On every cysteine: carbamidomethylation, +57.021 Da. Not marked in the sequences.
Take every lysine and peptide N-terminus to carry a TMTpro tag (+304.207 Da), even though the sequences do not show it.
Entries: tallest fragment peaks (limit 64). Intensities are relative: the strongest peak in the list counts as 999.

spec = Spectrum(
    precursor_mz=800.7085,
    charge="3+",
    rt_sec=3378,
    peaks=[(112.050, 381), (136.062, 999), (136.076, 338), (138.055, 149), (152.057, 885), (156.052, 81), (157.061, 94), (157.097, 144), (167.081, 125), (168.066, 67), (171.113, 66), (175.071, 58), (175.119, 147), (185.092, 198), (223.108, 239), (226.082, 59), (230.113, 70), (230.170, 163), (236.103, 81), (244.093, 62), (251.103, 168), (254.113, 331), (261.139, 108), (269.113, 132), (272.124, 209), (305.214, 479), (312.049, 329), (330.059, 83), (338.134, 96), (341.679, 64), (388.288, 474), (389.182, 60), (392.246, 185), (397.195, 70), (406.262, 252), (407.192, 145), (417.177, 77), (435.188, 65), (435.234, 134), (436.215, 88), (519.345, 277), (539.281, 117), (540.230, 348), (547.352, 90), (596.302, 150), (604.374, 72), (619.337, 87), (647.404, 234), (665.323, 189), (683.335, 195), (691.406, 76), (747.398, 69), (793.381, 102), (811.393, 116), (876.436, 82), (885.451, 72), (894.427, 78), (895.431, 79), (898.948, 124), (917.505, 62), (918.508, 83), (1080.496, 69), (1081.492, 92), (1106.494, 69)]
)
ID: SM(+15.99)GSQEDDSGNKPSSYS (0.90)
PTMs: oxidation on M2; Molecular formula: C85[13C]14H156N22[15N]4O40S; Intensity explained: 27%; Residues the ladder does not order: E6-K12, P13-S15, Y16-S17
Peak assignments:
mz,ion
136.08,imm Y
251.10,y2-H2O
269.11,y2
305.21,whole tag
338.13,y3-H2O
392.25,b1
539.28,b2
540.23,y5
596.30,b3
619.34,b4-CH4SO
665.32,b4-H2O
683.34,b4
747.40,b5-CH4SO
793.38,b5-H2O
811.39,b5
876.44,b6-CH4SO
1106.49,b8-CH4SO

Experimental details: The sample was obtained from Homo sapiens. Enzyme used for proteolysis: trypsin. The peptide ions were fragmented by HCD; the mass spectrometer was Orbitrap Exploris 480.